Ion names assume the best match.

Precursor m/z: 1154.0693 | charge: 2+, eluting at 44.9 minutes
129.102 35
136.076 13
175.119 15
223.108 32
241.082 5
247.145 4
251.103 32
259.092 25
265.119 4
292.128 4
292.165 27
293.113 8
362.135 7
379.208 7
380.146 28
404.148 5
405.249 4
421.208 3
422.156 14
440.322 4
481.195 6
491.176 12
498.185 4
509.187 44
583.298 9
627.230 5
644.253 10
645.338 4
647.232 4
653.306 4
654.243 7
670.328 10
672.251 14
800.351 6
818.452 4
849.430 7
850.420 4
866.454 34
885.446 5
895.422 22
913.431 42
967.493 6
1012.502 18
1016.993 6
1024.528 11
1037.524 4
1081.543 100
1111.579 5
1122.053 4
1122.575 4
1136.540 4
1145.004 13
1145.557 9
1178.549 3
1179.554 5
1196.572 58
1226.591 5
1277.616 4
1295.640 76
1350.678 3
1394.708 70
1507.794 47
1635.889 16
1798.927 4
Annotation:
175.119 y1
379.208 y3
583.298 y5
670.328 y6
866.454 y8
967.493 y9
1024.528 y10
1081.543 y11
1196.572 y12
1295.640 y13
1394.708 y14
1507.794 y15
1635.889 y16
818.452 y16²⁺
251.103 b2
380.146 b3
509.187 b4
672.251 b5
800.351 b6
913.431 b7
1012.502 b8
1111.579 b9
1226.591 b10
653.306 y6-NH3
849.430 y8-NH3
1178.549 y12-H2O
1179.554 y12-NH3
1277.616 y13-H2O
362.135 b3-H2O
491.176 b4-H2O
654.243 b5-H2O
895.422 b7-H2O
223.108 a2
481.195 a4
644.253 a5
1145.557 p-NH3²⁺
241.082 internal EE-H2O
259.092 internal EE
265.119 internal YE-CO
292.128 internal SGF
292.165 internal YK
293.113 internal YE
404.148 internal YEE-H2O
405.249 internal YKL
421.208 internal EYK
422.156 internal YEE
440.322 internal KLVV
136.076 imm. Y
Likeliest peptide: SYEEYKLVVDGGTPVSGFGFR
Probability: 99%
PTMs: none; Monoisotopic mass: 2306.1219 Da; Precursor mass error: +0.9 ppm; Bond coverage: 16 of 20; Neutral mass: 2306.124 Da; Stretches of unproven order: S1-Y2, P14-V15, G17-F18, G19-F20

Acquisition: Precursor fragmentation: HCD. Material: synthetic peptides.